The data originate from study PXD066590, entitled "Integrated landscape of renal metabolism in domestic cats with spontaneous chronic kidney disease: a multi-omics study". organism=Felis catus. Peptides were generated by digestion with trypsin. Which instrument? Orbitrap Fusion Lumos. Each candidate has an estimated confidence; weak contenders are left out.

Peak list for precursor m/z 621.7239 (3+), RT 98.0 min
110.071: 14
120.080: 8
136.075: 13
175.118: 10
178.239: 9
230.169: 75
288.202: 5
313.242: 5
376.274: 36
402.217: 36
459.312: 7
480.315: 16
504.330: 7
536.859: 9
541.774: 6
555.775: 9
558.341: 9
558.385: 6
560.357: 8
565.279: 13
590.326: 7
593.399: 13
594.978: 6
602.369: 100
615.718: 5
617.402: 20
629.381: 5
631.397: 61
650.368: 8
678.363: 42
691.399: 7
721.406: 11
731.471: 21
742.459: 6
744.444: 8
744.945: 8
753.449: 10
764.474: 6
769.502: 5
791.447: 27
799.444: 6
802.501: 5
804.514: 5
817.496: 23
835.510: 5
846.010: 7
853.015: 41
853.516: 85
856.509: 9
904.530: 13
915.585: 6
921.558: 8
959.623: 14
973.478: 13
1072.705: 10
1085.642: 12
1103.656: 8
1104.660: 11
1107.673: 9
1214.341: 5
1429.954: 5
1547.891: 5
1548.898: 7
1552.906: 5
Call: (+229.16)-GDYLILK(+229.16)PEK(+229.16) (99%)
PTMs: a TMT 6/10/11-plex tag on the N-terminus, a TMT 6/10/11-plex tag on K7 and a TMT 6/10/11-plex tag on K10
Mass error: +0.7 ppm
Cleavages seen: 7 of 9
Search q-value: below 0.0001
Protein: L-2-hydroxyglutarate dehydrogenase, mitochondrial (L2HGDH, A0ABI7WK43)
Stretches of unproven order: G1-D2, P8-E9
Annotated peaks:
602.37: y3+
230.17: tag ion
631.40: b7++
678.36: b4+
376.27: y1+
402.22: b2+
791.45: b5+
731.47: y8++
480.32: y4++
959.62: y4+
904.53: b6+
593.40: y6++
565.28: b3+
136.08: imm. Y
1072.71: y5+
536.86: y5++
744.95: b9++ 13C
744.44: b9++
650.37: a4+
615.72: precursor-H2O+++